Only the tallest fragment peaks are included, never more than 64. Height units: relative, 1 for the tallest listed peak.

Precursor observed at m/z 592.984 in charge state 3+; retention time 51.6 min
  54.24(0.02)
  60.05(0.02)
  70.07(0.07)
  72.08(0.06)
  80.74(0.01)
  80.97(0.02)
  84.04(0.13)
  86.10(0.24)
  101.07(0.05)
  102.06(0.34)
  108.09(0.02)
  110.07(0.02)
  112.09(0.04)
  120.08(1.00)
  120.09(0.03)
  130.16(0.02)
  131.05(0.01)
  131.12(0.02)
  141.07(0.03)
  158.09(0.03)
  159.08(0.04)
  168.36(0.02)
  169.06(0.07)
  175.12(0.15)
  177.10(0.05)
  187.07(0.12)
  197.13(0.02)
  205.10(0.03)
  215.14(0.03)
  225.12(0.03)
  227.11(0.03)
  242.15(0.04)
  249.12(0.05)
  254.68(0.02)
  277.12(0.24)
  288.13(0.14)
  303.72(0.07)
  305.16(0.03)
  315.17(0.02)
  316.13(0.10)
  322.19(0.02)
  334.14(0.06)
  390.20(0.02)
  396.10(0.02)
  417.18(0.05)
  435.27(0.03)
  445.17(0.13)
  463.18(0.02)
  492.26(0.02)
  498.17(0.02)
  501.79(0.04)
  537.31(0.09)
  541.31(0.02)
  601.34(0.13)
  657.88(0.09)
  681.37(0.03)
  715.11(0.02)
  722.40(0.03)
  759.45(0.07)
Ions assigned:
175.12 y1
322.19 y2
435.27 y3
759.45 y6
501.79 y8++
537.31 y9++
601.34 y10++
657.88 y11++
722.40 y12++
187.07 b2
334.14 b3
463.18 b4
158.09 y1-NH3
305.16 y2-NH3
169.06 b2-H2O
316.13 b3-H2O
445.17 b4-H2O
102.06 a1
159.08 a2
177.10 int GF-CO
205.10 int GF
242.15 int LQ
249.12 int FE-CO
277.12 int FE
315.17 int ASR
390.20 int FEL
60.05 S immonium
70.07 P immonium
72.08 V immonium
84.04 E-H2O immonium
86.10 L/I immonium
101.07 Q immonium
112.09 R-NH3 immonium
120.08 F immonium
Best candidate: EGFELQASRPQVIFR
Conf.: 99%
Other candidates: -
Elemental formula: C80H125N23O23
Share of listed intensity explained: 84%
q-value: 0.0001
Species: Fructobacillus tropaeoli
Observed mass: 1775.930 Da
Order not shown by the fragments: E1-G2, S8-R9, P10-V12

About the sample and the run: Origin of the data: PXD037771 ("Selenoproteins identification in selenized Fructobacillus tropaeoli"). The sample analysed here came from Fructobacillus tropaeoli. The sample: strain: CRL 2034; material: cell-free extract; medium: MRSf; time: 24 h growth; extract: size-exclusion chromatography selenium peak fraction, trypsin digest. Protein digestion was performed with trypsin. Fragment spectra were generated by HCD and measured on Q Exactive HF.